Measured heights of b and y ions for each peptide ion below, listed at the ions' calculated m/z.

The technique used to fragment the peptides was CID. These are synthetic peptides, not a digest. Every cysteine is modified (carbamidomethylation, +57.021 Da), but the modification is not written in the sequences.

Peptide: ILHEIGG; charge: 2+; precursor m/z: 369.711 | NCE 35
> m/z:133.06; I:45; ann:y2
> m/z:227.18; I:5; ann:b2
> m/z:246.14; I:5; ann:y3
> m/z:247.14; I:1; ann:b4++
> m/z:256.63; I:5; ann:y5++
> m/z:303.68; I:3; ann:b5++
> m/z:313.17; I:1; ann:y6++
> m/z:332.19; I:17; ann:b6++
> m/z:364.23; I:20; ann:b3
> m/z:493.28; I:19; ann:b4
> m/z:512.25; I:20; ann:y5
> m/z:606.36; I:100; ann:b5
> m/z:625.33; I:21; ann:y6
> m/z:663.38; I:18; ann:b6

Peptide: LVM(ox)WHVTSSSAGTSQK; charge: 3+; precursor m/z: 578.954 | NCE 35
> m/z:213.16; I:7; ann:b2
> m/z:296.16; I:1; ann:y6++
> m/z:339.67; I:2; ann:y7++
> m/z:342.17; I:2; ann:b5++
> m/z:360.20; I:5; ann:b3
> m/z:362.20; I:3; ann:y3
> m/z:383.19; I:1; ann:y8++
> m/z:391.70; I:6; ann:b6++
> m/z:442.23; I:10; ann:b7++
> m/z:463.25; I:4; ann:y4
> m/z:477.23; I:4; ann:y10++
> m/z:485.74; I:3; ann:b8++
> m/z:520.27; I:37; ann:y5
> m/z:526.76; I:2; ann:y11++
> m/z:529.26; I:6; ann:b9++
> m/z:546.27; I:8; ann:b4
> m/z:572.78; I:8; ann:b10++
> m/z:591.31; I:16; ann:y6
> m/z:595.29; I:4; ann:y12++
> m/z:608.29; I:10; ann:b11++
> m/z:636.81; I:3; ann:b12++
> m/z:678.34; I:12; ann:y7
> m/z:683.33; I:4; ann:b5
> m/z:687.33; I:3; ann:b13++
> m/z:688.33; I:21; ann:y13++
> m/z:730.85; I:2; ann:b14++
> m/z:761.85; I:100; ann:y14++
> m/z:765.37; I:7; ann:y8
> m/z:782.40; I:3; ann:b6
> m/z:794.87; I:2; ann:b15++
> m/z:811.39; I:11; ann:y15++
> m/z:852.41; I:9; ann:y9
> m/z:883.45; I:2; ann:b7
> m/z:953.45; I:7; ann:y10
> m/z:970.48; I:1; ann:b8
> m/z:1057.51; I:1; ann:b9

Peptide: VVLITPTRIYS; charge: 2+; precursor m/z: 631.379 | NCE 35
> m/z:199.14; I:12; ann:b2
> m/z:269.11; I:10; ann:y2
> m/z:312.23; I:28; ann:b3
> m/z:368.70; I:2; ann:y6++
> m/z:382.20; I:1; ann:y3
> m/z:419.23; I:2; ann:y7++
> m/z:425.31; I:25; ann:b4
> m/z:440.78; I:4; ann:b8++
> m/z:475.77; I:1; ann:y8++
> m/z:497.33; I:12; ann:b9++
> m/z:526.36; I:33; ann:b5
> m/z:532.31; I:23; ann:y9++
> m/z:538.30; I:1; ann:y4
> m/z:578.86; I:35; ann:b10++
> m/z:581.85; I:1; ann:y10++
> m/z:639.35; I:1; ann:y5
> m/z:736.40; I:95; ann:y6
> m/z:837.45; I:100; ann:y7
> m/z:880.56; I:6; ann:b8
> m/z:950.53; I:30; ann:y8
> m/z:993.65; I:38; ann:b9
> m/z:1063.61; I:27; ann:y9
> m/z:1156.71; I:2; ann:b10

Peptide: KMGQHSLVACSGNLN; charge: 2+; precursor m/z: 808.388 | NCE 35
> m/z:417.21; I:1; ann:y4
> m/z:504.24; I:4; ann:y5
> m/z:556.77; I:2; ann:b10++
> m/z:582.28; I:10; ann:b5
> m/z:586.28; I:4; ann:y11++
> m/z:600.29; I:3; ann:b11++
> m/z:628.80; I:4; ann:b12++
> m/z:650.31; I:1; ann:y12++
> m/z:664.27; I:12; ann:y6
> m/z:669.31; I:5; ann:b6
> m/z:678.82; I:4; ann:y13++
> m/z:685.82; I:36; ann:b13++
> m/z:735.31; I:24; ann:y7
> m/z:742.36; I:100; ann:b14++
> m/z:744.34; I:13; ann:y14++
> m/z:782.40; I:21; ann:b7
> m/z:834.38; I:6; ann:y8
> m/z:881.47; I:47; ann:b8
> m/z:947.46; I:3; ann:y9
> m/z:952.50; I:23; ann:b9
> m/z:1034.49; I:3; ann:y10
> m/z:1112.53; I:12; ann:b10
> m/z:1171.55; I:4; ann:y11
> m/z:1199.57; I:6; ann:b11
> m/z:1256.59; I:4; ann:b12
> m/z:1356.63; I:3; ann:y13
> m/z:1370.63; I:2; ann:b13

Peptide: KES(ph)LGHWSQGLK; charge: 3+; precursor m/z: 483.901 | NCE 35
> m/z:147.11; I:1; ann:y1
> m/z:159.11; I:3; ann:y3++
> m/z:258.14; I:2; ann:b2
> m/z:317.22; I:5; ann:y3
> m/z:359.70; I:4; ann:y6++
> m/z:366.66; I:10; ann:b6++
> m/z:425.14; I:1; ann:b3
> m/z:428.23; I:7; ann:y7++
> m/z:445.28; I:100; ann:y4
> m/z:456.74; I:11; ann:y8++
> m/z:459.70; I:4; ann:b7++
> m/z:513.28; I:12; ann:y9++
> m/z:532.31; I:13; ann:y5
> m/z:538.23; I:1; ann:b4
> m/z:595.25; I:2; ann:b5
> m/z:595.75; I:4; ann:b10++
> m/z:596.78; I:7; ann:y10++
> m/z:652.30; I:12; ann:b11++
> m/z:661.30; I:6; ann:y11++
> m/z:718.39; I:19; ann:y6
> m/z:732.31; I:2; ann:b6

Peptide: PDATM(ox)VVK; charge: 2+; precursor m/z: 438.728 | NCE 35
> m/z:147.11; I:6; ann:y1
> m/z:213.09; I:31; ann:b2
> m/z:246.18; I:1; ann:y2
> m/z:284.12; I:72; ann:b3
> m/z:297.17; I:2; ann:y5++
> m/z:332.69; I:11; ann:y6++
> m/z:345.25; I:1; ann:y3
> m/z:385.17; I:4; ann:b4
> m/z:390.20; I:6; ann:y7++
> m/z:492.29; I:3; ann:y4
> m/z:532.21; I:8; ann:b5
> m/z:593.33; I:87; ann:y5
> m/z:631.28; I:3; ann:b6
> m/z:664.37; I:100; ann:y6
> m/z:730.34; I:12; ann:b7

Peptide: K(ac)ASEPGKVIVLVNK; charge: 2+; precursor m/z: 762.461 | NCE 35
> m/z:242.15; I:12; ann:b2
> m/z:261.16; I:24; ann:y2
> m/z:329.18; I:10; ann:b3
> m/z:360.22; I:12; ann:y3
> m/z:370.70; I:1; ann:b7++
> m/z:456.82; I:1; ann:y8++
> m/z:458.22; I:14; ann:b4
> m/z:473.31; I:26; ann:y4
> m/z:476.78; I:5; ann:b9++
> m/z:485.33; I:48; ann:y9++
> m/z:526.31; I:10; ann:b10++
> m/z:533.85; I:14; ann:y10++
> m/z:555.28; I:2; ann:b5
> m/z:572.38; I:19; ann:y5
> m/z:582.85; I:10; ann:b11++
> m/z:598.37; I:9; ann:y11++
> m/z:612.30; I:1; ann:b6
> m/z:632.39; I:20; ann:b12++
> m/z:641.89; I:18; ann:y12++
> m/z:677.41; I:7; ann:y13++
> m/z:685.46; I:12; ann:y6
> m/z:689.41; I:7; ann:b13++
> m/z:740.39; I:14; ann:b7
> m/z:784.53; I:13; ann:y7
> m/z:839.46; I:12; ann:b8
> m/z:912.62; I:2; ann:y8
> m/z:952.55; I:16; ann:b9
> m/z:969.65; I:7; ann:y9
> m/z:1051.61; I:31; ann:b10
> m/z:1066.70; I:100; ann:y10
> m/z:1164.70; I:24; ann:b11
> m/z:1195.74; I:7; ann:y11
> m/z:1263.77; I:38; ann:b12
> m/z:1282.77; I:22; ann:y12
> m/z:1353.81; I:3; ann:y13
> m/z:1377.81; I:7; ann:b13

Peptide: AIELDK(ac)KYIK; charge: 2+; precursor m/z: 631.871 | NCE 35
> m/z:185.13; I:8; ann:b2
> m/z:260.20; I:8; ann:y2
> m/z:314.17; I:20; ann:b3
> m/z:356.70; I:3; ann:b6++
> m/z:361.23; I:4; ann:y5++
> m/z:418.75; I:3; ann:y6++
> m/z:423.26; I:30; ann:y3
> m/z:427.26; I:6; ann:b4
> m/z:475.29; I:23; ann:y7++
> m/z:502.28; I:3; ann:b8++
> m/z:539.81; I:100; ann:y8++
> m/z:542.28; I:10; ann:b5
> m/z:551.36; I:12; ann:y4
> m/z:558.82; I:2; ann:b9++
> m/z:596.35; I:18; ann:y9++
> m/z:712.39; I:12; ann:b6
> m/z:721.46; I:44; ann:y5
> m/z:836.49; I:63; ann:y6
> m/z:840.48; I:14; ann:b7
> m/z:949.57; I:64; ann:y7
> m/z:1003.55; I:29; ann:b8
> m/z:1078.61; I:66; ann:y8
> m/z:1116.63; I:47; ann:b9

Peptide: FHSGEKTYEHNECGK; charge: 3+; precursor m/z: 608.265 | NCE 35
> m/z:285.13; I:26; ann:b2
> m/z:364.16; I:5; ann:y3
> m/z:372.17; I:7; ann:b3
> m/z:493.21; I:2; ann:y4
> m/z:518.71; I:2; ann:y8++
> m/z:540.24; I:2; ann:b9++
> m/z:558.23; I:2; ann:b5
> m/z:569.24; I:6; ann:y9++
> m/z:633.28; I:5; ann:y10++
> m/z:665.79; I:2; ann:b11++
> m/z:686.33; I:2; ann:b6
> m/z:697.80; I:2; ann:y11++
> m/z:726.31; I:19; ann:y12++
> m/z:730.32; I:2; ann:b12++
> m/z:744.31; I:5; ann:y6
> m/z:769.83; I:100; ann:y13++
> m/z:787.37; I:2; ann:b7
> m/z:810.33; I:2; ann:b13++
> m/z:838.84; I:4; ann:b14++
> m/z:873.35; I:2; ann:y7
> m/z:1036.42; I:1; ann:y8

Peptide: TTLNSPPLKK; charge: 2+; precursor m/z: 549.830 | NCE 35
> m/z:203.10; I:18; ann:b2
> m/z:275.21; I:8; ann:y2
> m/z:291.70; I:2; ann:y5++
> m/z:316.19; I:2; ann:b3
> m/z:335.22; I:1; ann:y6++
> m/z:388.29; I:2; ann:y3
> m/z:392.24; I:3; ann:y7++
> m/z:430.23; I:9; ann:b4
> m/z:448.78; I:100; ann:y8++
> m/z:476.78; I:10; ann:b9++
> m/z:485.34; I:10; ann:y4
> m/z:499.31; I:27; ann:y9++
> m/z:517.26; I:14; ann:b5
> m/z:582.40; I:64; ann:y5
> m/z:614.31; I:2; ann:b6
> m/z:669.43; I:62; ann:y6
> m/z:711.37; I:1; ann:b7
> m/z:783.47; I:74; ann:y7
> m/z:824.45; I:9; ann:b8
> m/z:896.56; I:48; ann:y8
> m/z:952.55; I:13; ann:b9

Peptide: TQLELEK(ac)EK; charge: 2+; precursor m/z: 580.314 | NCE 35
> m/z:230.11; I:34; ann:b2
> m/z:276.16; I:2; ann:y2
> m/z:343.20; I:12; ann:b3
> m/z:446.26; I:9; ann:y3
> m/z:465.76; I:2; ann:y7++
> m/z:472.24; I:10; ann:b4
> m/z:529.79; I:2; ann:y8++
> m/z:575.30; I:4; ann:y4
> m/z:688.39; I:22; ann:y5
> m/z:714.37; I:5; ann:b6
> m/z:817.43; I:38; ann:y6
> m/z:884.47; I:3; ann:b7
> m/z:930.51; I:100; ann:y7
> m/z:1013.51; I:4; ann:b8

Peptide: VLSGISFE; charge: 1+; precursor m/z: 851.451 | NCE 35
> m/z:295.13; I:11; ann:y2
> m/z:300.19; I:2; ann:b3
> m/z:357.21; I:29; ann:b4
> m/z:382.16; I:14; ann:y3
> m/z:470.30; I:87; ann:b5
> m/z:495.24; I:7; ann:y4
> m/z:552.27; I:17; ann:y5
> m/z:557.33; I:35; ann:b6
> m/z:639.30; I:86; ann:y6
> m/z:704.40; I:100; ann:b7
> m/z:752.38; I:7; ann:y7

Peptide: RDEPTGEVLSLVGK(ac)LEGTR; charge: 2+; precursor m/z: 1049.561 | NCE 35
> m/z:333.19; I:30; ann:y3
> m/z:401.18; I:42; ann:b3
> m/z:462.23; I:6; ann:y4
> m/z:498.23; I:4; ann:b4
> m/z:499.25; I:2; ann:b9++
> m/z:542.77; I:2; ann:b10++
> m/z:551.32; I:2; ann:y10++
> m/z:575.31; I:10; ann:y5
> m/z:599.28; I:8; ann:b5
> m/z:607.86; I:2; ann:y11++
> m/z:648.84; I:2; ann:b12++
> m/z:656.30; I:8; ann:b6
> m/z:657.39; I:5; ann:y12++
> m/z:677.35; I:1; ann:b13++
> m/z:745.42; I:12; ann:y6
> m/z:750.43; I:4; ann:y14++
> m/z:762.41; I:2; ann:b14++
> m/z:785.34; I:64; ann:b7
> m/z:800.95; I:2; ann:y15++
> m/z:802.44; I:27; ann:y7
> m/z:818.95; I:5; ann:b15++
> m/z:849.48; I:5; ann:y16++
> m/z:883.47; I:4; ann:b16++
> m/z:884.41; I:20; ann:b8
> m/z:901.51; I:23; ann:y8
> m/z:911.98; I:6; ann:b17++
> m/z:914.00; I:4; ann:y17++
> m/z:962.50; I:4; ann:b18++
> m/z:971.51; I:4; ann:y18++
> m/z:997.49; I:28; ann:b9
> m/z:1014.59; I:22; ann:y9
> m/z:1084.53; I:18; ann:b10
> m/z:1101.63; I:24; ann:y10
> m/z:1197.61; I:20; ann:b11
> m/z:1214.71; I:24; ann:y11
> m/z:1296.68; I:41; ann:b12
> m/z:1313.78; I:52; ann:y12
> m/z:1353.70; I:17; ann:b13
> m/z:1442.82; I:8; ann:y13
> m/z:1499.84; I:14; ann:y14
> m/z:1523.81; I:21; ann:b14
> m/z:1600.89; I:6; ann:y15
> m/z:1636.89; I:15; ann:b15
> m/z:1697.94; I:100; ann:y16
> m/z:1765.93; I:50; ann:b16
> m/z:1822.95; I:4; ann:b17
> m/z:1826.99; I:44; ann:y17
> m/z:1924.00; I:8; ann:b18
> m/z:1942.01; I:11; ann:y18

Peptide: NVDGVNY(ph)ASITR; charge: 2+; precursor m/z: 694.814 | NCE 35
> m/z:214.12; I:8; ann:b2
> m/z:276.17; I:25; ann:y2
> m/z:329.15; I:7; ann:b3
> m/z:386.17; I:9; ann:b4
> m/z:389.25; I:16; ann:y3
> m/z:452.70; I:7; ann:y7++
> m/z:476.28; I:26; ann:y4
> m/z:485.24; I:20; ann:b5
> m/z:502.23; I:10; ann:y8++
> m/z:530.74; I:12; ann:y9++
> m/z:547.32; I:44; ann:y5
> m/z:588.26; I:71; ann:y10++
> m/z:599.28; I:8; ann:b6
> m/z:637.79; I:100; ann:y11++
> m/z:790.35; I:21; ann:y6
> m/z:842.31; I:18; ann:b7
> m/z:904.39; I:93; ann:y7
> m/z:913.35; I:15; ann:b8
> m/z:1000.38; I:7; ann:b9
> m/z:1003.46; I:11; ann:y8
> m/z:1060.48; I:51; ann:y9
> m/z:1113.46; I:18; ann:b10
> m/z:1175.51; I:77; ann:y10
> m/z:1214.51; I:15; ann:b11